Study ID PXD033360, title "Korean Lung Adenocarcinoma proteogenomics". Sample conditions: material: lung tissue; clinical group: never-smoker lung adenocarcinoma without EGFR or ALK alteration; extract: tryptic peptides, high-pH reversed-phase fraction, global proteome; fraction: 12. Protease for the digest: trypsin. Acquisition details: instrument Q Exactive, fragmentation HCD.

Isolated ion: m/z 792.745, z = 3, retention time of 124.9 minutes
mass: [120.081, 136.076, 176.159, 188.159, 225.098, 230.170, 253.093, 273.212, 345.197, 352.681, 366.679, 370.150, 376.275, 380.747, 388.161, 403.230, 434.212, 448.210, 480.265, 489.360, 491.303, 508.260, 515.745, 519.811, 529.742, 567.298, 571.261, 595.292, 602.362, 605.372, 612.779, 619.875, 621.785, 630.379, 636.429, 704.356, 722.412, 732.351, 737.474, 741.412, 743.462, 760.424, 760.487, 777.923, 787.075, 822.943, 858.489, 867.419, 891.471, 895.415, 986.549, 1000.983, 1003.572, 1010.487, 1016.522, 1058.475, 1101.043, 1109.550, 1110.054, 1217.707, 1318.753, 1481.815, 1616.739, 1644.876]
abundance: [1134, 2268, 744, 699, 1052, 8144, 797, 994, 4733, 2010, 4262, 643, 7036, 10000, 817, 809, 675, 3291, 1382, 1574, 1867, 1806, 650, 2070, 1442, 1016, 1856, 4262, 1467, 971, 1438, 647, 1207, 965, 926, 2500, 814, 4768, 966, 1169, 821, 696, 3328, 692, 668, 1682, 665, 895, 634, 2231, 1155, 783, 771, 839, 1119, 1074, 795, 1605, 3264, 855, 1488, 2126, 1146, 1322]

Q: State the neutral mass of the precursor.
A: It comes to 2375.213 Da, via (m/z − 1.00728) × 3.

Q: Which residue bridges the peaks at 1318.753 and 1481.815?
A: Between the peaks lies a gap of 163.062, matching tyrosine (Y), for which the residue mass is 163.063.

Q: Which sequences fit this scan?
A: [+229.1629]-DYSHYYTTIQDLRDK[+229.1629] (very strong)

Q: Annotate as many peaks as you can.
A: 136.076 immonium Y, 225.098 int(SH), 230.170 intact tag, 345.197 b1, 366.679 b4^2+, 370.150 int(YSH-H2O), 376.275 y1, 380.747 y4^2+, 388.161 int(YSH), 448.210 b5^2+, 480.265 a2, 491.303 y2, 508.260 b2, 529.742 b6^2+, 567.298 a3, 571.261 b7-H2O^2+, 595.292 b3, 621.785 b8-H2O^2+, 630.379 y3-NH3, 704.356 a4, 732.351 b4, 741.412 y10^2+, 743.462 y4-NH3, 760.487 y4, 787.075 parent-NH3^3+, 822.943 y11^2+, 858.489 y5-NH3, 867.419 a5, 891.471 y12^2+, 895.415 b5, 986.549 y6-NH3, 1000.983 b14^2+, 1003.572 y6, 1016.522 y14^2+, 1058.475 b6, 1217.707 y8, 1318.753 y9, 1481.815 y10, 1616.739 b11, 1644.876 y11

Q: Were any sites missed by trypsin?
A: 1 missed, following R13.